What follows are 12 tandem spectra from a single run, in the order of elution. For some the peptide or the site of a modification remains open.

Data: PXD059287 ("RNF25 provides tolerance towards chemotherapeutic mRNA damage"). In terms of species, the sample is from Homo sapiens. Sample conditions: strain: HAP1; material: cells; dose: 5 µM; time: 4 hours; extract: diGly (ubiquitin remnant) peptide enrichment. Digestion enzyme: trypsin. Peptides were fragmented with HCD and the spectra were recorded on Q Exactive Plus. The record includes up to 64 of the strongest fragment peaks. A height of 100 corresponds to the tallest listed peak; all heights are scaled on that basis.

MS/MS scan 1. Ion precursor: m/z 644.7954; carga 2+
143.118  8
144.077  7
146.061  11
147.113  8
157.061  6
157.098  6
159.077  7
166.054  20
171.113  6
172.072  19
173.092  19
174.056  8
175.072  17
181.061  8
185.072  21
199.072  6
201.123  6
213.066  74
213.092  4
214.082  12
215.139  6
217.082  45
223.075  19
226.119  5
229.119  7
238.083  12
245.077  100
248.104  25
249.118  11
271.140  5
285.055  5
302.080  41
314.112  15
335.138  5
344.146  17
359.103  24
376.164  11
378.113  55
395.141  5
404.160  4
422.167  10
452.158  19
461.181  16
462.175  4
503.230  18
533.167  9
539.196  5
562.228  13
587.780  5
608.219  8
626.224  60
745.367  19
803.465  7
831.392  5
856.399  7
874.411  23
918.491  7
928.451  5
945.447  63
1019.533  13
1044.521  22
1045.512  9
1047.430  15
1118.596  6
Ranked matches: {"DEVAEK[+114.0429]C[+125.0477]QK": "very likely"}
Peak identities: 147.113 [y1], 217.082 [a2], 245.077 [b2], 344.146 [b3], 503.230 [y3], 745.367 [y4], 856.399 [y5-H2O], 874.411 [y5], 945.447 [y6], 1044.521 [y7]

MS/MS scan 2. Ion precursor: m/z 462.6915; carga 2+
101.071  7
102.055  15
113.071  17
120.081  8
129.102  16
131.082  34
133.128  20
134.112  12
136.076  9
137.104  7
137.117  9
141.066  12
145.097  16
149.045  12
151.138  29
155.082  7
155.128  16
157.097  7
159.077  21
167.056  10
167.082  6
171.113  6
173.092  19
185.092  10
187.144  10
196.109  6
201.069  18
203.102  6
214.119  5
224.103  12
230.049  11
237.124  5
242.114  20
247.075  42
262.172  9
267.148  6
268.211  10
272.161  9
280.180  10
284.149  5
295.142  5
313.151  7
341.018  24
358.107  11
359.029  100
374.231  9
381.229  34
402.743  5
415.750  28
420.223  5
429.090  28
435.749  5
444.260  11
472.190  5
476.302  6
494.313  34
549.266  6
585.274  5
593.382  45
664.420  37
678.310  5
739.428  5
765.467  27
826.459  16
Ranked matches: {"KYGAEEC[+125.0477]": "very likely"}
Peak identities: 102.055 [Imm-E], 136.076 [Imm-Y], 247.075 [y1], 358.107 [y2-H2O], 420.223 [b4], 549.266 [b5], 678.310 [b6]

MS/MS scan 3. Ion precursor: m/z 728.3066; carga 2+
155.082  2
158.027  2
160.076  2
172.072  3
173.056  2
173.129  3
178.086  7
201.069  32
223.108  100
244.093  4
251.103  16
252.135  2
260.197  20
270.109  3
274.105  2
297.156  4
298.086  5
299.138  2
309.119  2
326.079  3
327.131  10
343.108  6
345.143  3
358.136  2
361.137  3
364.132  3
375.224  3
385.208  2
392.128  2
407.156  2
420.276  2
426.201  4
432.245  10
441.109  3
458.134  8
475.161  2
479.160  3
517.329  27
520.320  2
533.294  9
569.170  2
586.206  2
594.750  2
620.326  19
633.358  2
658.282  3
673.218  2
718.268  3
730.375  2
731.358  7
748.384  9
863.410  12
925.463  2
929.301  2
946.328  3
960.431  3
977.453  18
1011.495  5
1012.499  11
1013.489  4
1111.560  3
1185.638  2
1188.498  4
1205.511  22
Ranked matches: {"SYC[+125.0477]NDQSTGDIK": "very likely"}
Peak identities: 173.056 [internal GD], 223.108 [a2], 244.093 [internal DQ], 251.103 [b2], 260.197 [y2], 274.105 [internal TGD], 343.108 [internal C[+125.0477]N], 358.136 [internal NDQ], 361.137 [internal STGD], 364.132 [internal YC[+125.0477]-CO], 375.224 [y3], 392.128 [internal YC[+125.0477]], 432.245 [y4], 458.134 [internal C[+125.0477]ND], 479.160 [b3], 533.294 [y5], 594.750 [y10-NH3++], 620.326 [y6], 730.375 [y7-H2O], 731.358 [y7-NH3], 748.384 [y7], 863.410 [y8], 960.431 [y9-NH3], 977.453 [y9], 1205.511 [y10]

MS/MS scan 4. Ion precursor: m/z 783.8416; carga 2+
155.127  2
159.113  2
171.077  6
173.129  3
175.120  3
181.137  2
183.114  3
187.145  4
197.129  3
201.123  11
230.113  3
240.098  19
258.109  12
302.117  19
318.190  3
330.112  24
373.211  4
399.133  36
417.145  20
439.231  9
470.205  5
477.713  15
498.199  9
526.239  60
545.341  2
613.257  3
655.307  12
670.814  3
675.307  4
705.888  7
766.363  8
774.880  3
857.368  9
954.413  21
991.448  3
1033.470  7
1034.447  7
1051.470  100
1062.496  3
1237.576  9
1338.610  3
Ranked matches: {"TC[+125.0477]SVPPSDTDTYR": "very likely"}
Peak identities: 175.120 [y1], 197.129 [internal VP], 302.117 [a2], 330.112 [b2], 399.133 [b3-H2O], 417.145 [b3], 439.231 [y3], 477.713 [y8++], 498.199 [b4-H2O], 526.239 [y9++], 655.307 [y5], 857.368 [y7], 954.413 [y8], 1033.470 [y9-H2O], 1034.447 [y9-NH3], 1051.470 [y9], 1237.576 [y11]

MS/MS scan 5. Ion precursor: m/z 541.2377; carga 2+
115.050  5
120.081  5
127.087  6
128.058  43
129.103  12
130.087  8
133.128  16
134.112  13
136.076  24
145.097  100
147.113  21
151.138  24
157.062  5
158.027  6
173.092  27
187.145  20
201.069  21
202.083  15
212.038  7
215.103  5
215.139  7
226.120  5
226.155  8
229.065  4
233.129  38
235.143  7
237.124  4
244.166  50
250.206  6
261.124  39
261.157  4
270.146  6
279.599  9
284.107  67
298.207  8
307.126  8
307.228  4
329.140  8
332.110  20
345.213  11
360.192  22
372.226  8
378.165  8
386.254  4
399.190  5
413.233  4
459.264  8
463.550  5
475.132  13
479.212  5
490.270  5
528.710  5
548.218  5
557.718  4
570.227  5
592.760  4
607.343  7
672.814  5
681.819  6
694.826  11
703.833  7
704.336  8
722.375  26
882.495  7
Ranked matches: {"C[+125.0477]MDVYTPK": "very likely"}
Peak identities: 129.103 [y1-H2O], 130.087 [y1-NH3], 136.076 [Imm-Y], 147.113 [y1], 201.069 [a1], 226.155 [y2-H2O], 244.166 [y2], 332.110 [a2], 345.213 [y3], 378.165 [internal DVY], 475.132 [b3], 479.212 [internal DVYT], 490.270 [y4-H2O], 607.343 [y5], 722.375 [y6]

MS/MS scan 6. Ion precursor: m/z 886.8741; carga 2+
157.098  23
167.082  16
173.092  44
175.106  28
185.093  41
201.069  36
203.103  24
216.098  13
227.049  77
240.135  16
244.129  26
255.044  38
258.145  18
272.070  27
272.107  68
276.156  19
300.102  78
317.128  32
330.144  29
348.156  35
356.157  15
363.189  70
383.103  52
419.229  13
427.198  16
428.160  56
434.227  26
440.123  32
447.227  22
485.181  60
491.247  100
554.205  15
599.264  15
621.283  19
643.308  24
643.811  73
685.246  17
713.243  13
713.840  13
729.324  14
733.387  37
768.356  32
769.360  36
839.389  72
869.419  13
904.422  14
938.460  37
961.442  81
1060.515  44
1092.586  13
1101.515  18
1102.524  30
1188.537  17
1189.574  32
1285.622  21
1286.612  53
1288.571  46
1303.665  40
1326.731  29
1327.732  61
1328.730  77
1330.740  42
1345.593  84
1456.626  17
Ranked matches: {"C[+125.0477]AQGC[+125.0477]VC[+125.0477]K[+114.0429]GASEK": "very likely"}
Peak identities: 201.069 [a1], 216.098 [internal GAS], 258.145 [y2-H2O], 272.107 [a2], 276.156 [y2], 300.102 [b2], 363.189 [y3], 428.160 [b3], 434.227 [y4], 485.181 [b4], 491.247 [y5], 599.264 [internal C[+125.0477]K[+114.0429]GA], 685.246 [a5], 713.243 [b5], 733.387 [y6], 961.442 [y7], 1060.515 [y8], 1288.571 [y9], 1345.593 [y10], 1456.626 [y11-NH3]

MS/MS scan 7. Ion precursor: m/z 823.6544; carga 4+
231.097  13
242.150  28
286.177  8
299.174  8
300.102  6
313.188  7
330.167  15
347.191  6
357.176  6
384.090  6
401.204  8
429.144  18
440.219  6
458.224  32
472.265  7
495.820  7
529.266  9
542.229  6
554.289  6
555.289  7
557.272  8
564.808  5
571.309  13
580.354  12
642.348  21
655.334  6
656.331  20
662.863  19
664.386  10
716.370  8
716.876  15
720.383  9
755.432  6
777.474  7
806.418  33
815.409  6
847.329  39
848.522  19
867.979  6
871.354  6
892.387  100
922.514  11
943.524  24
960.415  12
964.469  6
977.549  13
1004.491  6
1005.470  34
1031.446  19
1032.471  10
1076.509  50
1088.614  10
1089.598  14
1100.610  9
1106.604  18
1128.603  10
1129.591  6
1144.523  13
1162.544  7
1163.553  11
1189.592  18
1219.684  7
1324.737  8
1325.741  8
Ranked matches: {"TEFTQGMILPTM[Oxidation]NGESVDPVGQPALKTEER": "long shot", "TEFTQGM[Oxidation]ILPTMNGESVDPVGQPALKTEER": "long shot"}
Peak identities for the first candidate: 231.097 [b2], 472.265 [y8++], 564.808 [y10++], 662.863 [y12++], 720.383 [y13++], 943.524 [y8], 1004.491 [b9-NH3], 1128.603 [y10], 1324.737 [y12], 1325.741 [y12 13C]

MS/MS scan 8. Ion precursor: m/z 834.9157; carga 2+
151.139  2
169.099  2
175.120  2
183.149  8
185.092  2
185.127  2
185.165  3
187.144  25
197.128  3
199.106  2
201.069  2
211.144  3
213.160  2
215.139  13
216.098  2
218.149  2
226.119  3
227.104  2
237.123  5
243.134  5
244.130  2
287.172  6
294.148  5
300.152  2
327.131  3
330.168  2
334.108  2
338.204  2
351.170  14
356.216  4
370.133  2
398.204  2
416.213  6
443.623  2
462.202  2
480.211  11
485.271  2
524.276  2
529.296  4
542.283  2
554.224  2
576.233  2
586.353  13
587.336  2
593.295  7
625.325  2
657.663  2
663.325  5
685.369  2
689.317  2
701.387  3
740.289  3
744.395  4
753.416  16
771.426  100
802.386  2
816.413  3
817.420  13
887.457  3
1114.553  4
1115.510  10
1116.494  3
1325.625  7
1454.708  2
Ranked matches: {"TLEPIC[+125.0477]DADPSALAK": "very likely"}
Peak identities: 187.144 [a2], 197.128 [b2-H2O], 215.139 [b2], 218.149 [y2], 586.353 [y6], 663.325 [y12++], 701.387 [y7], 740.289 [internal PIC[+125.0477]DAD], 887.457 [y9], 1115.510 [y10], 1325.625 [y12], 1454.708 [y13]

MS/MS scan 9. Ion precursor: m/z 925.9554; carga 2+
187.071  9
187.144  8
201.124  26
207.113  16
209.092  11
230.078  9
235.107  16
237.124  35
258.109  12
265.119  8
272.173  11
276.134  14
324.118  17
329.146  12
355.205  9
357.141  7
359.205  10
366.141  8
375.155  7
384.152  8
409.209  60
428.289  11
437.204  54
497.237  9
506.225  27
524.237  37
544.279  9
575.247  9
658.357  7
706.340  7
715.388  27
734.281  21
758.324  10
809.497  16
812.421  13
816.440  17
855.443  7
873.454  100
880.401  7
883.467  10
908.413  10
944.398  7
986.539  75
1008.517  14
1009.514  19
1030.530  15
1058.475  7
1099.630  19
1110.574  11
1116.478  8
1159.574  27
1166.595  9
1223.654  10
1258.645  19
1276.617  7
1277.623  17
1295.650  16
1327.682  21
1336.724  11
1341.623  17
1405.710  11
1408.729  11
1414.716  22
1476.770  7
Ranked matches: {"[-17.0265]-QPDISC[+125.0477]ILGTGGK[+114.0429]SPR": "very likely"}
Peak identities: 201.124 [internal IS], 209.092 [b2], 272.173 [y2], 324.118 [b3], 359.205 [y3], 409.209 [a4], 437.204 [b4], 506.225 [b5-H2O], 524.237 [b5], 658.357 [y5], 715.388 [y6], 734.281 [b6-H2O], 816.440 [y7], 855.443 [y8-H2O], 873.454 [y8], 986.539 [y9], 1099.630 [y10], 1327.682 [y11], 1414.716 [y12]

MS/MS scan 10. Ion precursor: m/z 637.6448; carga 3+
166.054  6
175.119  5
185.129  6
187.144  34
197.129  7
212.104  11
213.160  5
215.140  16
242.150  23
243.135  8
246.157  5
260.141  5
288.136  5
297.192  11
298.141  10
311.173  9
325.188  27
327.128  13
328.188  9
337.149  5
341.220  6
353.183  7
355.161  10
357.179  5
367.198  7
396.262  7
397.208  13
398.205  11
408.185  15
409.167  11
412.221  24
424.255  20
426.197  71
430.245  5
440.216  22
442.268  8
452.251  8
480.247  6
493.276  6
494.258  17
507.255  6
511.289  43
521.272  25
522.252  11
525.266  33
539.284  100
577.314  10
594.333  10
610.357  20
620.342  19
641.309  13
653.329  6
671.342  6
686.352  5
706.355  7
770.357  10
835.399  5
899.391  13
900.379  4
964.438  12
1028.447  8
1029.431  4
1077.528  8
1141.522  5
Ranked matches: {"TLADVNGVIEEEFTM[Oxidation]AR": "very likely"}
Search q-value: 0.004
Peak identities: 175.119 [y1], 187.144 [a2], 197.129 [b2-H2O], 215.140 [b2], 246.157 [y2], 430.245 [y4-CH4SO], 577.314 [y5-CH4SO], 641.309 [y5], 653.329 [b7-H2O], 671.342 [b7], 706.355 [y6-CH4SO], 770.357 [y6], 835.399 [y7-CH4SO], 899.391 [y7], 964.438 [y8-CH4SO], 1028.447 [y8], 1077.528 [y9-CH4SO], 1141.522 [y9]

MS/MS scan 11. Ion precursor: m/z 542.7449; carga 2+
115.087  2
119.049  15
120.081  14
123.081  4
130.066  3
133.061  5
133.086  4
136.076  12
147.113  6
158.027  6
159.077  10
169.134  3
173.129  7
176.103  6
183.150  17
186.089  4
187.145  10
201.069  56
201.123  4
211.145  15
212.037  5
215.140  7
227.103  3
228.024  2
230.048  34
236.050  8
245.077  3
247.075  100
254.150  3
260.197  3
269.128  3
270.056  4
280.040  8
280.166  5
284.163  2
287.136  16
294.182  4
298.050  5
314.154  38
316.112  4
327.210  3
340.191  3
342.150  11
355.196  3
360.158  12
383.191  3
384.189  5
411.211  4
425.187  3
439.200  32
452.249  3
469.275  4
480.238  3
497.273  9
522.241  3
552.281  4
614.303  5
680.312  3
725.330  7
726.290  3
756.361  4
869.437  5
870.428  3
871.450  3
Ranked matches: {"TGQPLC[+125.0477]IC[+125.0477]": "very likely"}
Peak identities: 159.077 [b2], 247.075 [y1], 269.128 [b3-H2O], 287.136 [b3], 342.150 [y2-H2O], 360.158 [y2], 384.189 [b4], 439.200 [internal PLC[+125.0477]], 469.275 [a5], 497.273 [b5], 725.330 [b6]

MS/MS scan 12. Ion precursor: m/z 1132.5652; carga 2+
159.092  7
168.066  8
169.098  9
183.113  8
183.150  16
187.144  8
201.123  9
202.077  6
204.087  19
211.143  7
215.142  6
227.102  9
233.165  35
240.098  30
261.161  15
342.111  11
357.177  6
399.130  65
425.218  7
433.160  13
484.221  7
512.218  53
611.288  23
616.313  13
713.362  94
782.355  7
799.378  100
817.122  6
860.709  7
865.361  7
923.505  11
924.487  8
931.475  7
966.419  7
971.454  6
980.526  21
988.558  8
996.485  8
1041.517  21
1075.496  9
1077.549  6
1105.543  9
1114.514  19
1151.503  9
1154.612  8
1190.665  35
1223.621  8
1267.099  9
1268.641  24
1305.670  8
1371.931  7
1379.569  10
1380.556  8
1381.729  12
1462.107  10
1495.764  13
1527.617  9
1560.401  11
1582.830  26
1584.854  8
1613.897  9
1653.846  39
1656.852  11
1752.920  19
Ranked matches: {"[+42.0106]-AC[+125.0477]GLVASNLNLK[+114.0429]PGEC[+125.0477]LR": "very likely"}
Peak identities: 342.111 [b2], 399.130 [b3], 484.221 [a4], 512.218 [b4], 611.288 [b5], 782.355 [y6-NH3], 799.378 [y6], 924.487 [y15-H2O++], 996.485 [b9], 1041.517 [y7], 1154.612 [y8], 1223.621 [b11], 1268.641 [y9], 1381.729 [y10], 1495.764 [y11], 1582.830 [y12], 1653.846 [y13], 1752.920 [y14]